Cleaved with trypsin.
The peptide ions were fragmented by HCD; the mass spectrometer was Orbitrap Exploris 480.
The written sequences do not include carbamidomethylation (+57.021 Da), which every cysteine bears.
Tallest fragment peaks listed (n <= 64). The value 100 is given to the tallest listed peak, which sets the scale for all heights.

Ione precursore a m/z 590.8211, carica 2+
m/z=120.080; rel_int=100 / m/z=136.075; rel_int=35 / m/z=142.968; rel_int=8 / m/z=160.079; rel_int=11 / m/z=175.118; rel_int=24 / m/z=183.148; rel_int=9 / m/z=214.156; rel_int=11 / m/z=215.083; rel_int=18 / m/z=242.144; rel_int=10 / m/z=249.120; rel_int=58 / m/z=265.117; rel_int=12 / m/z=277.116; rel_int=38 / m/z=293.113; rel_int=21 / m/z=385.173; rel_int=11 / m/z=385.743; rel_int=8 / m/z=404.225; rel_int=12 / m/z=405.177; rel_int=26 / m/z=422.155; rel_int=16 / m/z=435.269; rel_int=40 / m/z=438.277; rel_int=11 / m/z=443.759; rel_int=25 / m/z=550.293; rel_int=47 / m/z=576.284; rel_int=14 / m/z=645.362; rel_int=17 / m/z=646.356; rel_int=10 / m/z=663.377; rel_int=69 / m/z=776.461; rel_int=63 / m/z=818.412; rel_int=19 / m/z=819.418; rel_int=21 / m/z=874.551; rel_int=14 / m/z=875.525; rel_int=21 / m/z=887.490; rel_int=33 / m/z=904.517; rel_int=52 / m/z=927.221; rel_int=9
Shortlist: {"FEQLIDIFR": "high"}
PTMs: none
Monoisotopic mass: 1179.6288 Da
Bond coverage: 6 of 8
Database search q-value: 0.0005
Observed mass: 1179.628 Da
Order not shown by the fragments: F1-E2, I7-F8
Annotation:
y1 175.118
y3 435.269
y4 550.293
y5 663.377
y6 776.461
y7 904.517
b2 277.116
b3 405.177
y5-H2O 645.362
y5-NH3 646.356
y7-NH3 887.490
y7-H2O^2 443.759
a2 249.120
immonium F 120.080